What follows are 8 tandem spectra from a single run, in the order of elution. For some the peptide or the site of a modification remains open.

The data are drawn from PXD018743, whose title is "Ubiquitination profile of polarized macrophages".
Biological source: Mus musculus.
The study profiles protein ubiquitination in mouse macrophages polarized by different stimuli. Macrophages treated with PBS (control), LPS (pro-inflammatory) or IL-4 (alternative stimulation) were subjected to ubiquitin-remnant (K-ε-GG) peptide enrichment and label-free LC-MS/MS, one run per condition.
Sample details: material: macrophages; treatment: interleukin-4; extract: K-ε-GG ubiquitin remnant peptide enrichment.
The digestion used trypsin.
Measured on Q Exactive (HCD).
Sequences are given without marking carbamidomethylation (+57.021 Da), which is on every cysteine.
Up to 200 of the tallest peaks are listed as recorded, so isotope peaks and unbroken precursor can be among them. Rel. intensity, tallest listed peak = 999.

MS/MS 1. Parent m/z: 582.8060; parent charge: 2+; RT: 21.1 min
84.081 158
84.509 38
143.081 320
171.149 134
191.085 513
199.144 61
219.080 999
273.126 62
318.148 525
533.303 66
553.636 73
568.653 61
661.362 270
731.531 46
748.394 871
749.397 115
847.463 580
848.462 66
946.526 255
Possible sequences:
- SMVVSGAK(gg)GSK - 75%
- SMVVSGAKGSK(gg) - 25%
Measured neutral mass: 1163.597 Da
Peak annotations, assuming the first:
533.303,y4
661.362,y6
748.394,y7
847.463,y8
946.526,y9
219.080,b2
318.148,b3
191.085,a2
171.149,VV-28 internal
199.144,VV internal
84.081,imm K-17
749.397,y7 iso1
848.462,y8 iso1

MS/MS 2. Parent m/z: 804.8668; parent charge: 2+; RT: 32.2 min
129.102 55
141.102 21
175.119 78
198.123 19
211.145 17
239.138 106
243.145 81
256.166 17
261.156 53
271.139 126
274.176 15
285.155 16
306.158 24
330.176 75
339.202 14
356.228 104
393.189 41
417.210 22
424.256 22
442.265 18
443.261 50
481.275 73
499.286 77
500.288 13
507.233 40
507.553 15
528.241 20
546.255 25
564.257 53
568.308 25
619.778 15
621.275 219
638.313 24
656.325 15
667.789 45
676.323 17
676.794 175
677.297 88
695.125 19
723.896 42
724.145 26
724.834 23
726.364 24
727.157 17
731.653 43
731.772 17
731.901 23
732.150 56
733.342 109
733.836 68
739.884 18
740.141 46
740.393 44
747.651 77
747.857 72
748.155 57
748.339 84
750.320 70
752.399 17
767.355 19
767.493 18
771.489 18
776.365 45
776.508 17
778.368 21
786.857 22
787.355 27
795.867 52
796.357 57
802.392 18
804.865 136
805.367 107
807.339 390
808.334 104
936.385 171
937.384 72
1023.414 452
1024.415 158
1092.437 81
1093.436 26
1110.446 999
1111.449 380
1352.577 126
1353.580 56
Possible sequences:
- (ac)-TLK(gg)SSEGEGGNSMR - 99%
Theoretical neutral mass: 1607.7209 Da
Measured neutral mass: 1607.719 Da
Order taken from the database: none
Peak annotations:
175.119,y1
306.158,y2
393.189,y3
507.233,y4
564.257,y5
621.275,y6
750.320,y7
807.339,y8
936.385,y9
1023.414,y10
1110.446,y11
1352.577,y12
676.794,y12(2+)
733.342,y13(2+)
499.286,b3
802.392,b6
1092.437,y11-18
667.789,y12-18(2+)
239.138,b2-18
481.275,b3-18
568.308,b4-18
656.325,b5-17
795.867,prec-18(2+)
796.357,prec-17(2+)
804.865,prec(2+)
330.176,K(gg)S internal
356.228,LK(gg) internal
417.210,K(gg)SS internal
443.261,LK(gg)S internal
500.288,b3 iso1
677.297,y12(2+) iso1
805.367,prec(2+) iso1
937.384,y9 iso1
1024.415,y10 iso1
1093.436,y11-18 iso1
1111.449,y11 iso1
1353.580,y12 iso1

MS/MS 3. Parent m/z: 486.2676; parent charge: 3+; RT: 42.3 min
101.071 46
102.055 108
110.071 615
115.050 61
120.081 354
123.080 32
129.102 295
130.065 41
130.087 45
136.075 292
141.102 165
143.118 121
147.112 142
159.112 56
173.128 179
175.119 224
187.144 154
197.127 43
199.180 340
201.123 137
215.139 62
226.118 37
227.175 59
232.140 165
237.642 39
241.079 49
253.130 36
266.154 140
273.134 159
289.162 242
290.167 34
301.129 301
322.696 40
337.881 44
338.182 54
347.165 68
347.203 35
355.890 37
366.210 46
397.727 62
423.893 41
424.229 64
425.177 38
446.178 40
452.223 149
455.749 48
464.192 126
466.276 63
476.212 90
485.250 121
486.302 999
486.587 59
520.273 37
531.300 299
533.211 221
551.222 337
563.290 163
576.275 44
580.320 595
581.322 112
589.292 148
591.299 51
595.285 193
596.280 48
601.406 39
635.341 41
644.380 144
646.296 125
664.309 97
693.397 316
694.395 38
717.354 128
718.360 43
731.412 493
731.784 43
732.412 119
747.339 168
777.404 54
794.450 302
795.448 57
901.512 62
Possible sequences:
- QEAGGLGISIK(gg)GGR - 99%
Theoretical neutral mass: 1455.7794 Da
Measured neutral mass: 1455.781 Da
Order taken from the database: Q1-L6, G7-I8
Peak annotations:
175.119,y1
232.140,y2
289.162,y3
531.300,y4
266.154,y4(2+)
644.380,y5
322.696,y5(2+)
731.412,y6
366.210,y6(2+)
901.512,y8
241.079,b2-17
425.177,b5-18
595.285,b7-18
101.071,a1
102.055,imm E
290.167,y3 iso1
732.412,y6 iso1

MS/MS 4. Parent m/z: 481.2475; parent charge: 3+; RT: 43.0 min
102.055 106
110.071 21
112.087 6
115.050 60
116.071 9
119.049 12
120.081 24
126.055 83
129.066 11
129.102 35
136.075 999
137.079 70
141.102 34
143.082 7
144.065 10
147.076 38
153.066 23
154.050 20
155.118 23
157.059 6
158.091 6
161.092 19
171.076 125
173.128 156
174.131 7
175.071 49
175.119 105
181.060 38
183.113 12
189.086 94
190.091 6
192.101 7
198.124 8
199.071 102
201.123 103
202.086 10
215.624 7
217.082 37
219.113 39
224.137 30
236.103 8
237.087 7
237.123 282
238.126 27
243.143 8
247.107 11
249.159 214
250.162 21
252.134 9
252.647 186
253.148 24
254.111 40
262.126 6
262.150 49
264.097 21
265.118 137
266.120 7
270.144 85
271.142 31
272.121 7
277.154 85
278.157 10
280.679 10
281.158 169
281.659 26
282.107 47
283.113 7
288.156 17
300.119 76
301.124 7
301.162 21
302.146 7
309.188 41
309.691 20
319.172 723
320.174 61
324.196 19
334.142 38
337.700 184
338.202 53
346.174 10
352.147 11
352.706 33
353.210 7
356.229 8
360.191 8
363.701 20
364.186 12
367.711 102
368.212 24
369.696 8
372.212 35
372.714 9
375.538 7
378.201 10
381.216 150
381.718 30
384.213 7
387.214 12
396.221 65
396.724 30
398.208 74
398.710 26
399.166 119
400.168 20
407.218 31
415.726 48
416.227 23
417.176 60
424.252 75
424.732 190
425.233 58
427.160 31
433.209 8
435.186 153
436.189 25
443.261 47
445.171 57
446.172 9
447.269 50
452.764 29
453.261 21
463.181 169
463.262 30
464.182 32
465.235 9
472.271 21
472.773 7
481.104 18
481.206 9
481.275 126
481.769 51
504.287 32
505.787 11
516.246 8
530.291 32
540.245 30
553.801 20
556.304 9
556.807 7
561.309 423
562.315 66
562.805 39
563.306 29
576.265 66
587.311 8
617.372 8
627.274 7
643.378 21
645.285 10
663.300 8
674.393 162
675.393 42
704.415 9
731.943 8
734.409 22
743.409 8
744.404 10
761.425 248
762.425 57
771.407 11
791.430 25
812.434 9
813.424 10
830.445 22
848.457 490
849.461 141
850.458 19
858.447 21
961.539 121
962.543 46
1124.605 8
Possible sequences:
- ESTYLSSLK(gg)GSR - 99%
Theoretical neutral mass: 1440.7209 Da
Measured neutral mass: 1440.721 Da
Order taken from the database: E1-S2
Peak annotations:
175.119,y1
262.150,y2
319.172,y3
561.309,y4
281.158,y4(2+)
674.393,y5
337.700,y5(2+)
761.425,y6
381.216,y6(2+)
848.457,y7
424.732,y7(2+)
961.539,y8
1124.605,y9
562.805,y9(2+)
375.538,y9(3+)
217.082,b2
158.091,y1-17
301.162,y3-18
302.146,y3-17
743.409,y6-18
744.404,y6-17
372.212,y6-18(2+)
830.445,y7-18
415.726,y7-18(2+)
472.271,y8-18(2+)
553.801,y9-18(2+)
199.071,b2-18
300.119,b3-18
463.181,b4-18
576.265,b5-18
663.300,b6-18
102.055,a1
189.086,a2
147.076,SS-28 internal
157.059,SS-18 internal
173.128,LS-28 internal
175.071,SS internal
183.113,LS-18 internal
201.123,LS internal
237.123,TY-28 internal
247.107,TY-18 internal
249.159,YL-28 internal
265.118,TY internal
270.144,LSS-18 internal
277.154,YL internal
288.156,LSS internal
334.142,STY-18 internal
346.174,YLS-18 internal
352.147,STY internal
356.229,LK(gg) internal
360.191,TYL-18 internal
364.186,YLS internal
378.201,TYL internal
443.261,SLK(gg) internal
465.235,STYL internal
530.291,SSLK(gg) internal
112.087,imm R-17
136.075,imm Y
137.079,imm Y iso1
174.131,LS-28 internal iso1
190.091,a2 iso1
238.126,TY-28 internal iso1
250.162,YL-28 internal iso1
266.120,TY internal iso1
278.157,YL internal iso1
281.659,y4(2+) iso1
301.124,b3-18 iso1
320.174,y3 iso1
338.202,y5(2+) iso1
372.714,y6-18(2+) iso1
381.718,y6(2+) iso1
416.227,y7-18(2+) iso1
425.233,y7(2+) iso1
464.182,b4-18 iso1
472.773,y8-18(2+) iso1
562.315,y4 iso1
563.306,y9(2+) iso1
675.393,y5 iso1
762.425,y6 iso1
849.461,y7 iso1
850.458,y7 iso2
962.543,y8 iso1

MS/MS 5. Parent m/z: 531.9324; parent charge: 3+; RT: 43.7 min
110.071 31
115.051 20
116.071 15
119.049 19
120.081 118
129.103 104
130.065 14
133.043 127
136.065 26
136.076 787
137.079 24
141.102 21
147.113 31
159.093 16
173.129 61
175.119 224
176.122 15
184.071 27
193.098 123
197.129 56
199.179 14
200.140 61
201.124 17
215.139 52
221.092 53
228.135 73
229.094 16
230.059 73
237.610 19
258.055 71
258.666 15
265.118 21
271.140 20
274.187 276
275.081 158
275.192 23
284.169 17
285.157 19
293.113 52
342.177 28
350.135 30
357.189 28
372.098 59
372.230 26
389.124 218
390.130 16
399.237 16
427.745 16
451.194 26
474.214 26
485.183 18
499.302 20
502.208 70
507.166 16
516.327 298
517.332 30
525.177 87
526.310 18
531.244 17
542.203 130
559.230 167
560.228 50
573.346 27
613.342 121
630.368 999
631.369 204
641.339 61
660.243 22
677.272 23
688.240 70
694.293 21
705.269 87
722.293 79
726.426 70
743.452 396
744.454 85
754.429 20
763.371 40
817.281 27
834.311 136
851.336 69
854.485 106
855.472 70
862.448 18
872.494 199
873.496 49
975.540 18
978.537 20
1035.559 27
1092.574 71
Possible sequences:
- CNNLGYEINK(gg)VR - 99%
Theoretical neutral mass: 1592.7729 Da
Measured neutral mass: 1592.775 Da
Order taken from the database: C1-N2
Peak annotations:
175.119,y1
274.187,y2
516.327,y3
258.666,y3(2+)
630.368,y4
743.452,y5
372.230,y5(2+)
872.494,y6
1035.559,y7
1092.574,y8
275.081,b2
389.124,b3
502.208,b4
559.230,b5
722.293,b6
851.336,b7
499.302,y3-17
613.342,y4-17
726.426,y5-17
854.485,y6-18
855.472,y6-17
427.745,y6-18(2+)
258.055,b2-17
372.098,b3-17
485.183,b4-17
542.203,b5-17
705.269,b6-17
834.311,b7-17
133.043,a1
474.214,a4
694.293,a6
193.098,GY-28 internal
200.140,NL-28 internal
221.092,GY internal
228.135,NL internal
229.094,NN internal
265.118,YE-28 internal
285.157,NLG internal
293.113,YE internal
342.177,NNL internal
350.135,GYE internal
357.189,NK(gg) internal
136.076,imm Y
137.079,imm Y iso1
176.122,y1 iso1
275.192,y2 iso1
390.130,b3 iso1
517.332,y3 iso1
560.228,b5 iso1
631.369,y4 iso1
744.454,y5 iso1
873.496,y6 iso1

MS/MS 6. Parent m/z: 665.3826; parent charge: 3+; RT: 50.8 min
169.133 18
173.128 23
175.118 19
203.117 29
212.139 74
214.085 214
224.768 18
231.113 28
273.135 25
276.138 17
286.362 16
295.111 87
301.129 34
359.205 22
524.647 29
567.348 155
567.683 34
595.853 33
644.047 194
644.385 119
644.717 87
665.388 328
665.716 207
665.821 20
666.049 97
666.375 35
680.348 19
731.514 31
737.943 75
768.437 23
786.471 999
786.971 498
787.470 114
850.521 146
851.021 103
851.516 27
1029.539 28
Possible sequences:
- FM(ox)KPGKVVLVLAGRYSGR - 90%
Theoretical neutral mass: 1993.1295 Da
Measured neutral mass: 1993.126 Da
Order taken from the database: F1-M2, G5-V7, V8-G17
Peak annotations:
175.118,y1
595.853,y11(2+)
737.943,y14(2+)
786.471,y15(2+)
524.647,y15(3+)
850.521,y16(2+)
567.348,y16(3+)
295.111,b2
231.113,b2-64
359.205,b3-64
644.047,prec-64(3+)
665.388,prec(3+)
276.138,M(ox)K internal
567.683,y16(3+) iso1
644.385,prec-64(3+) iso1
644.717,prec-64(3+) iso2
786.971,y15(2+) iso1
787.470,y15(2+) iso2
851.021,y16(2+) iso1
851.516,y16(2+) iso2

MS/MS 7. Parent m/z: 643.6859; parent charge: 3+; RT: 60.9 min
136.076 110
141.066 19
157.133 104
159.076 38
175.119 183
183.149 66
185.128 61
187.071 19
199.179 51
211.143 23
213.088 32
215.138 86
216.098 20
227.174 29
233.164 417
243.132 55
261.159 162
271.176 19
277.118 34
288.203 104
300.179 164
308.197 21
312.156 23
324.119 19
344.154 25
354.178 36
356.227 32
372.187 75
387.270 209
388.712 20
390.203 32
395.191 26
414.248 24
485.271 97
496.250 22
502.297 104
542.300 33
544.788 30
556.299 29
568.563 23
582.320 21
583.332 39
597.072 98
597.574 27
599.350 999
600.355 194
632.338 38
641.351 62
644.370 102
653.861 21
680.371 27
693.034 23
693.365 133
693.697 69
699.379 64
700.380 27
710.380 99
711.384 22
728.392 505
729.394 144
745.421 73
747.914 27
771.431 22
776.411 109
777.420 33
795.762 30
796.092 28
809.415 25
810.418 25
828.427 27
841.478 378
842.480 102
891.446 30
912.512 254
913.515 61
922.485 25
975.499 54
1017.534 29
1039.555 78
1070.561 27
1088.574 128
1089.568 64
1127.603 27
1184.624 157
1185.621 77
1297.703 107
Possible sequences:
- IFEK(gg)LGSQAIEPDVLR - 99%
Theoretical neutral mass: 1928.0367 Da
Measured neutral mass: 1928.036 Da
Order taken from the database: I1-F2, S7-Q8
Peak annotations:
175.119,y1
288.203,y2
387.270,y3
502.297,y4
599.350,y5
300.179,y5(2+)
728.392,y6
841.478,y7
912.512,y8
1127.603,y10
1184.624,y11
1297.703,y12
261.159,b2
390.203,b3
632.338,b4
745.421,b5
1017.534,b8
1088.574,b9
544.788,b9(2+)
271.176,y2-17
485.271,y4-17
582.320,y5-17
710.380,y6-18
372.187,b3-18
1070.561,b9-18
233.164,a2
157.133,AI-28 internal
185.128,AI internal
213.088,PD internal
215.138,IE-28 internal
216.098,SQ internal
243.132,IE internal
277.118,FE internal
312.156,PDV internal
344.154,GSQA internal
356.227,K(gg)L internal
600.355,y5 iso1
711.384,y6-18 iso1
729.394,y6 iso1
842.480,y7 iso1
913.515,y8 iso1
1089.568,b9 iso1
1185.621,y11 iso1

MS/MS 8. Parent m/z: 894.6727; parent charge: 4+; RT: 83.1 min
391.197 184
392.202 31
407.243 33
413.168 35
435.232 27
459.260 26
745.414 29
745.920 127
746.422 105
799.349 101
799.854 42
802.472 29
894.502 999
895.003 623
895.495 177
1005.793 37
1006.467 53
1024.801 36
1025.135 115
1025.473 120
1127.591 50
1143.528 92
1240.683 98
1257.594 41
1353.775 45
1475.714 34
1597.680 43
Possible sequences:
- LNYIGPEEFVQAFVQKDPLDNDK(gg)SCYSER - 60%
Measured neutral mass: 3574.662 Da
Peak annotations:
1597.680,y12
799.349,y12(2+)
1143.528,y18(2+)
1005.793,y24(3+)
1024.801,y25(3+)
391.197,b3
413.168,GPEE internal
392.202,b3 iso1
799.854,y12(2+) iso1
1025.135,y25(3+) iso1
1025.473,y25(3+) iso2